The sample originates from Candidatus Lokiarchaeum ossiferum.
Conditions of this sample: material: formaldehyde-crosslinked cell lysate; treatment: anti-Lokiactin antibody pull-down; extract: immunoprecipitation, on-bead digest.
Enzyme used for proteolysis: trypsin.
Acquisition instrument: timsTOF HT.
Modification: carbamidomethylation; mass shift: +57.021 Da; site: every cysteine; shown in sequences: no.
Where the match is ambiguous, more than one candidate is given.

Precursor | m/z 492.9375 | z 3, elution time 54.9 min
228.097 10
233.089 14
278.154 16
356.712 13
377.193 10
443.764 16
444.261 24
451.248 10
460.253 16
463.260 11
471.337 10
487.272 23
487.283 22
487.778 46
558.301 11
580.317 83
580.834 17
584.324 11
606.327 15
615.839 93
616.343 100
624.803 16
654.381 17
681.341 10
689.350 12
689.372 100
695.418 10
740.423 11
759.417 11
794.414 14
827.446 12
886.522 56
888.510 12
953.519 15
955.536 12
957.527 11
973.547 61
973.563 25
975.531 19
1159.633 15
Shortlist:
  VFAWSPIRELMK, 99%
Modified residues: none | Chemical formula: C70H109N17O16S | Calculated monoisotopic mass: 1475.7959 Da | Mass error: -3.5 ppm | Matched intensity: 58% | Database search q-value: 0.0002
Peak labels: 278.154 y2, 443.764 y7^2, 487.283 y8^2, 580.317 y9^2, 615.839 y10^2, 616.343 y10^2+i, 689.372 y11^2, 886.522 y7, 955.536 y8-H2O, 957.527 b8, 973.547 y8, 1159.633 y9